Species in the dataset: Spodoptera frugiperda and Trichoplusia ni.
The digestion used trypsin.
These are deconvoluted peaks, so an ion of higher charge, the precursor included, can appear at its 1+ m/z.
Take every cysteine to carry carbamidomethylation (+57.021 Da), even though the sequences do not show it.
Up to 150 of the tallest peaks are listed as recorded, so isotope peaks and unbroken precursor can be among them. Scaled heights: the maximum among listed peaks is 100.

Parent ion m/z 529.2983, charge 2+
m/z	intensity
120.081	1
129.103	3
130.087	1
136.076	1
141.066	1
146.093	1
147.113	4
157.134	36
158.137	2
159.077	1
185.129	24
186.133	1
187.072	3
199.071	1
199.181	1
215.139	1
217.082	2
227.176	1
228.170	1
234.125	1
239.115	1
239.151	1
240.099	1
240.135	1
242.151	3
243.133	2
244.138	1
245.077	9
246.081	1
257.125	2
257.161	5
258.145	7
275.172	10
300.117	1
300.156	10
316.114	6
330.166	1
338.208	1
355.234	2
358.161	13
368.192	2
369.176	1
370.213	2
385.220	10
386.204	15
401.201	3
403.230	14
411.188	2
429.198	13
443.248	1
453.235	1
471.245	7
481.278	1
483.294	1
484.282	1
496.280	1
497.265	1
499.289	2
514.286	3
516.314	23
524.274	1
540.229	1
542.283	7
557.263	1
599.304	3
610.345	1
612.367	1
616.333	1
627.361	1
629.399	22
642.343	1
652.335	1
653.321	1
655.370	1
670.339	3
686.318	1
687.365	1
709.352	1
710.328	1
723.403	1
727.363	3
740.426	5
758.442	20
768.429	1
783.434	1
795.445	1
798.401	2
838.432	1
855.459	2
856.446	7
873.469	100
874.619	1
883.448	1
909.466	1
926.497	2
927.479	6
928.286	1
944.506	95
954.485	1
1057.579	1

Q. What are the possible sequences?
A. IADELLQQK [99%]

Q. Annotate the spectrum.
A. y7 at 873.47; y8 at 944.51; a2 at 157.13; b2 at 185.13; y4 at 516.31; y5 at 629.40; y6 at 758.44; y3-NH3 at 386.20; y3 at 403.23; b4 at 429.20; internal DEL at 358.16; y3-H2O at 385.22; y2 at 275.17; b3 at 300.16; internal DE at 245.08; y7-NH3 at 856.45; y2-NH3 at 258.15; b5 at 542.28; internal DELL at 471.25; internal ADE at 316.11; y8-NH3 at 927.48; y6-H2O at 740.43; y2-H2O at 257.16; y1 at 147.11; a5 at 514.29; a4 at 401.20; internal LQ at 242.15; internal AD at 187.07; y1-H2O at 129.10; y8-H2O at 926.50; y7-H2O at 855.46; y4-NH3 at 499.29; b4-H2O at 411.19; internal QQ at 257.13; internal DE-CO at 217.08; a2 isotope at 158.14; internal LLQ at 355.23; internal EL at 243.13; b2 isotope at 186.13; internal LL at 227.18; y1-NH3 at 130.09; b5-H2O at 524.27; y5-NH3 at 612.37; b6 at 655.37; internal AD-CO at 159.08; internal LL-CO at 199.18; internal DE isotope at 246.08; internal EL-CO at 215.14; internal LLQQ at 483.29; internal EL isotope at 244.14